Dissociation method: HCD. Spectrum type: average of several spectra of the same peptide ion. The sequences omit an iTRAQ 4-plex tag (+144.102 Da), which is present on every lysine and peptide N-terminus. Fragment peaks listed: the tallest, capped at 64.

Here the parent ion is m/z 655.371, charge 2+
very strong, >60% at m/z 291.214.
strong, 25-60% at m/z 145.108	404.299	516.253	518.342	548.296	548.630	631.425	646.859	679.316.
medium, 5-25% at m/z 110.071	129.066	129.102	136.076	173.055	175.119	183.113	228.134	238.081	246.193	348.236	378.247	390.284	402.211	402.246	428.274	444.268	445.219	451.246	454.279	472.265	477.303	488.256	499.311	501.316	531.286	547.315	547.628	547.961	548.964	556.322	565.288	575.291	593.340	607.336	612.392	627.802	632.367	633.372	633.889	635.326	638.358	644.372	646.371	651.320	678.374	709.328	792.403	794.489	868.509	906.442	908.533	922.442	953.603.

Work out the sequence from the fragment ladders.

Taking the precursor at m/z 655.371 with its charge of 2+, we get a neutral mass of 1308.727 Da.

With water plus a proton (19.018) as the starting point, the y ladder from the C-terminus reads:
y1 291.214: +272.196 = K(+144.10)
y2 404.299: +113.085 = L/I
y3 518.342: +114.043 = N
y4 631.425: +113.083 = L/I
y5 794.489: +163.064 = Y
y6 908.533: +114.044 = N
Last y -> MH+ (whole peptide): 401.20 = a gap that may be A + W, or E + Q, after taking off the terminal +144.10 (this step gives no order)

b-ion ladder, read starting at the N-terminus, from a single proton (1.007):
b2 402.211: +401.204 = a gap that may be A + W, or E + Q, after taking off the terminal +144.10 (this step gives no order)
b3 516.253: +114.042 = N
b4 679.316: +163.063 = Y
b5 792.403: +113.087 = L/I
b6 906.442: +114.039 = N
Between the last b ion and the whole peptide (MH+ - H2O): 385.28 = a gap that may be K(+144.10) + L/I (this step gives no order)

These singly charged ions give only part of the sequence: [401.204]NYLNLK. Any L could be I.

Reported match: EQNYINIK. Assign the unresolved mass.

[+144.1021]-EQ accounts for the 401.204 gap (calc. 401.203).
The peptide's calculated mass is 1308.728 Da.

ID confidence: 99%
Explained peaks:
* 136.076 = imm Y
* 145.108 = intact tag
* 228.134 = internal IN
* 291.214 = y1
* 402.211 = b2
* 404.299 = y2
* 488.256 = a3
* 501.316 = y3-NH3
* 516.253 = b3
* 518.342 = y3
* 631.425 = y4
* 646.371 = precursor-H2O^2
* 646.859 = precursor-NH3^2
* 651.320 = a4
* 679.316 = b4
* 792.403 = b5
* 794.489 = y5
* 906.442 = b6
* 908.533 = y6